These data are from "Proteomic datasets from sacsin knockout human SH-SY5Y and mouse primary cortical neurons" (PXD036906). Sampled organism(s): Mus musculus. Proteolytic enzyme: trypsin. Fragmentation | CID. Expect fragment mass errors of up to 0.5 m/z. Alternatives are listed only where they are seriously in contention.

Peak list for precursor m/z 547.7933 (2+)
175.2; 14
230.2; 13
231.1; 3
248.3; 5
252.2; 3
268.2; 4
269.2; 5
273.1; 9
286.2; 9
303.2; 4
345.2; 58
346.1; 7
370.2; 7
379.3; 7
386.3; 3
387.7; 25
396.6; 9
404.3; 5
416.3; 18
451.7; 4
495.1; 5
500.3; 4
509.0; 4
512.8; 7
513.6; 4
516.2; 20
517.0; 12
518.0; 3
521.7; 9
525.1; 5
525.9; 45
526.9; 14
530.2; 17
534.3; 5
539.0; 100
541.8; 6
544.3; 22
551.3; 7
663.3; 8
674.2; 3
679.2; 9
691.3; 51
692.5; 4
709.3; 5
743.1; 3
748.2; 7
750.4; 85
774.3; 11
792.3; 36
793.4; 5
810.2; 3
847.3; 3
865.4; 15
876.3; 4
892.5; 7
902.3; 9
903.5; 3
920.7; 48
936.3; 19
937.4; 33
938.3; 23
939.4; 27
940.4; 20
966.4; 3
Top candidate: [+229.1629]-DAQFTQR
Certainty: high
Chemical formula: C44[13C]4H76N13[15N]O15
Monoisotopic mass: 1093.5719 Da
Precursor mass error: +0.1 ppm
Protein match: Complexin-3 (Cplx3, Q8R1B5)
Position in protein: 59-65
Taxon: Mus musculus
Measured neutral mass: 1093.572 Da
Order not fixed by the main ion series: none
Ion assignments:
ion	m/z
y1	175.2
y2-NH3	286.2
y2	303.2
b1	345.2
y3-H2O	386.3
y3	404.3
b2	416.3
a3	516.2
y4-NH3	534.3
parent-H2O^2+	539.0
b3	544.3
y4	551.3
y5	679.2
b4	691.3
b4 13C	692.5
y6	750.4
b5-H2O	774.3
b5	792.3
b5 13C	793.4
a6	892.5